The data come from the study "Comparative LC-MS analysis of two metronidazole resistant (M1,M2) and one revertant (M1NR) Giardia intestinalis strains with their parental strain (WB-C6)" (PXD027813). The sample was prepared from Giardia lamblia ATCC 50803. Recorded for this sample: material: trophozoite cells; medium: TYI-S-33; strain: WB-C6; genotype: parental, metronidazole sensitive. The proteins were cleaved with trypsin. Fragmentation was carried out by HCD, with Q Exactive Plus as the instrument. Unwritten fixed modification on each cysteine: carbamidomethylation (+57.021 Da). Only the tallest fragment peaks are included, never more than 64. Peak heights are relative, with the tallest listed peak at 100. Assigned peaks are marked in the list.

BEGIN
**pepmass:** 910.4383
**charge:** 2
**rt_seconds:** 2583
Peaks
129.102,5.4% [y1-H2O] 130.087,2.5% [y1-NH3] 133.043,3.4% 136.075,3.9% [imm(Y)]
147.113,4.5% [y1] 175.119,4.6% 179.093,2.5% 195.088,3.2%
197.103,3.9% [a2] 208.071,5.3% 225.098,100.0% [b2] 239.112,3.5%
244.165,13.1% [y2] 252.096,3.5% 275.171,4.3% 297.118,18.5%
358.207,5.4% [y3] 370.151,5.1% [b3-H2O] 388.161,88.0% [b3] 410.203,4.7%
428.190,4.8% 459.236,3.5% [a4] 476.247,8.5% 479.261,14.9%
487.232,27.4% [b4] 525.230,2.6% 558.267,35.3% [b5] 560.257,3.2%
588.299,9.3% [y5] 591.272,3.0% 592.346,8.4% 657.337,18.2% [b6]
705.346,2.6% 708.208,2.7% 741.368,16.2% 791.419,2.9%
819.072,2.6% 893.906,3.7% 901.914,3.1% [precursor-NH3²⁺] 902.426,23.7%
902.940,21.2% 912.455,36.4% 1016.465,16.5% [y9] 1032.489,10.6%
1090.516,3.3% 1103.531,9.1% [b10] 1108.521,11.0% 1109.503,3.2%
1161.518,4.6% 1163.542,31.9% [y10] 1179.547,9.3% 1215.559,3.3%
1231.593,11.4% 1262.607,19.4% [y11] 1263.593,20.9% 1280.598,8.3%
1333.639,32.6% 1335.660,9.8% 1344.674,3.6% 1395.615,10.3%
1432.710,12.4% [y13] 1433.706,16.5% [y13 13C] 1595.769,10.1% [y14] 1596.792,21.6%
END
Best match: SHYVAVFGNQETENPK
Confidence: confident
PTMs: none | Intensity explained: 54% | Bond coverage: 11 of 15 | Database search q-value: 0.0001 | From protein: Kinesin-3 (GL50803_00102101, A8B4Z7) | Taxon: Giardia intestinalis | Order taken from the database: S1-H2, G8-Q10, T12-E13